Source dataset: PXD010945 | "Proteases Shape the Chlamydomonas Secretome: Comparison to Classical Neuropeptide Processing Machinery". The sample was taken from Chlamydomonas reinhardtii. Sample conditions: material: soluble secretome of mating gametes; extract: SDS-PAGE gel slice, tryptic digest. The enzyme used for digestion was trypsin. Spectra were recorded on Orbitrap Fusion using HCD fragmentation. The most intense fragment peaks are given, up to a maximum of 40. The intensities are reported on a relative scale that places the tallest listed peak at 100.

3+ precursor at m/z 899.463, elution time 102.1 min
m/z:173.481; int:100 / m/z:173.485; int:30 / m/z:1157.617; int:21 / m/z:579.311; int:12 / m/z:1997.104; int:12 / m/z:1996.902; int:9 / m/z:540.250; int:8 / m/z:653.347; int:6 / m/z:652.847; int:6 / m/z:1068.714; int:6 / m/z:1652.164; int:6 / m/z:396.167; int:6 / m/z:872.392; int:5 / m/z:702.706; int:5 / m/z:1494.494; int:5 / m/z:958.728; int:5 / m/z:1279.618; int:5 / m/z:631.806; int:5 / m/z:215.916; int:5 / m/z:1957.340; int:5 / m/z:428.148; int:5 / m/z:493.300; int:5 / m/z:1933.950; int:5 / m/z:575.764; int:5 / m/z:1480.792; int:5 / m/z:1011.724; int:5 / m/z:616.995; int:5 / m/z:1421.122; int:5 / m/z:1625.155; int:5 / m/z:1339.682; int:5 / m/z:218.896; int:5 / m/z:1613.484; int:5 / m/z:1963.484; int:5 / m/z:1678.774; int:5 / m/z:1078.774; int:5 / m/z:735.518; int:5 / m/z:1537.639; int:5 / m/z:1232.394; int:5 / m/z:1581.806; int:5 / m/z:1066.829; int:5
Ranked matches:
1) RLYEM[Oxidation]QANGSLLFPAINVNDSVTK - low
Observed mass: 2695.367 Da
Assigned peaks:
m/z 1157.617: y11
m/z 579.311: y11²⁺
m/z 652.847: y12²⁺
m/z 540.250: b9²⁺
m/z 1279.618: b11
m/z 653.347: y12²⁺+i